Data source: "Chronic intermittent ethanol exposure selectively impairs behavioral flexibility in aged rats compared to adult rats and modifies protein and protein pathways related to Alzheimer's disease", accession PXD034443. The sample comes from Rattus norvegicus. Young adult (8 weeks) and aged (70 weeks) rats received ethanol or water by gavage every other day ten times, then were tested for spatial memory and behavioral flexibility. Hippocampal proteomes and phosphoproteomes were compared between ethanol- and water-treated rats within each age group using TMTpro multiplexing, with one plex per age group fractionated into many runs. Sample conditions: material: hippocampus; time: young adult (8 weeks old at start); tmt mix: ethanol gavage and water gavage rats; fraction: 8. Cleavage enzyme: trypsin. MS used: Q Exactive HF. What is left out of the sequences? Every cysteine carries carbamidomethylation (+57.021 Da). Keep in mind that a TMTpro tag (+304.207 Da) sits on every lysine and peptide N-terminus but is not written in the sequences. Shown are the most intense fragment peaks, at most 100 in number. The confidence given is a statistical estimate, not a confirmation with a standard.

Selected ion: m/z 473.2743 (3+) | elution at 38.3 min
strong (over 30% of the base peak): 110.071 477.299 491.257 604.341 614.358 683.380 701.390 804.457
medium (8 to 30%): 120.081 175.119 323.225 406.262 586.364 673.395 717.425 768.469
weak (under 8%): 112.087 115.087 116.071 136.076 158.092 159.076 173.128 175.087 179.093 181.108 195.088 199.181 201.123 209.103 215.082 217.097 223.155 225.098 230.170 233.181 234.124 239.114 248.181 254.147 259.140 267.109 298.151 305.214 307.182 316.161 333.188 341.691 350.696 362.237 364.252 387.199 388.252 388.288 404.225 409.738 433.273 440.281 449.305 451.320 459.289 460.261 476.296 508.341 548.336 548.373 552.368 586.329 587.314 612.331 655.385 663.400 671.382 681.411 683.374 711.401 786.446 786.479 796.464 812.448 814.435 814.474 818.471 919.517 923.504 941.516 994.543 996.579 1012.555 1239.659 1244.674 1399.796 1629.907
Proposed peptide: TAHSLLSAGTR
Confidence in the match: 99%
Competing matches: -
Modified residues: only the fixed ones
Molecular formula: C54[13C]7H105N17[15N]2O19
Theoretical neutral mass: 1416.8010 Da
Error: +0.1 ppm
Share of listed intensity explained: 78%
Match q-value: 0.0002
Stretches of unproven order: G9-T10
Peak assignments:
110.071: imm. H
477.299: b2
804.457: y8
604.341: y6
614.358: b3
491.257: y5
701.390: b4
683.380: b4-18
717.425: y7
406.262: b1
673.395: a4
586.364: a3
175.119: y1
941.516: y9
404.225: y4
796.464: b5-18
316.161: y3-17
305.214: tag ion
459.289: b2-18
923.504: y9-18
449.305: a2
786.446: y8-18
173.128: int SL-28
158.092: y1-17
333.188: y3
814.474: b5
786.479: a5
201.123: int SL
387.199: y4-17
259.140: y2-17
1012.555: y10
159.076: int SA
225.098: int HS
994.543: y10-18
586.329: y6-18
112.087: imm. R-17
587.314: y6-17
209.103: int AH
996.579: b7-18
181.108: int AH-28